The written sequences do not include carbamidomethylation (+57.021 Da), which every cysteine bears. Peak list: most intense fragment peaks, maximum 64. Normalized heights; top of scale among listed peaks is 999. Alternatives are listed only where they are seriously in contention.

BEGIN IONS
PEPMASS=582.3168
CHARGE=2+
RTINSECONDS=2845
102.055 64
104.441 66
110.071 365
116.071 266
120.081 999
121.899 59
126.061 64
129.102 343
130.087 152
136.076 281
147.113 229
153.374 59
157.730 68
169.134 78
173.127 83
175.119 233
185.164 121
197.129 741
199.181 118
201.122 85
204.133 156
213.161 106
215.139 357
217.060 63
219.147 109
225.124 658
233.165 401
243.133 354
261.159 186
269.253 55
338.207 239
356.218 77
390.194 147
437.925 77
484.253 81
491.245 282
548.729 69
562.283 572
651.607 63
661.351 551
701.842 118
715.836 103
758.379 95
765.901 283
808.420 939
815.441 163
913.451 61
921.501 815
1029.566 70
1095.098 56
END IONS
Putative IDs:
#1 [Acetyl]-TVIFVATGEGK (prob. 99%)
Precursor mass error: -3.7 ppm; Backbone bonds with an ion: 8 of 10; Protein: 6-phosphogluconolactonase (PGLS, O95336); Location: 198-208; Neutral mass: 1162.619 Da; Residues the ladder does not order: T1-V2, G8-E9
Annotation: y(1) 147.113; y(2) 204.133; y(4) 390.194; y(5) 491.245; y(6) 562.283; y(7) 661.351; y(8) 808.420; y(9) 921.501; b(2) 243.133; b(3) 356.218; y(1)-H2O 129.102; y(1)-NH3 130.087; b(2)-H2O 225.124; b(3)-H2O 338.207; a(1) 116.071; a(2) 215.139; int. VI-CO 185.164; int. VI 213.161; int. IF-CO 233.165; int. IF 261.159; imm E 102.055; imm F 120.081

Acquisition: In terms of species, the sample is from Homo sapiens. enzyme=trypsin. Acquired with HCD fragmentation.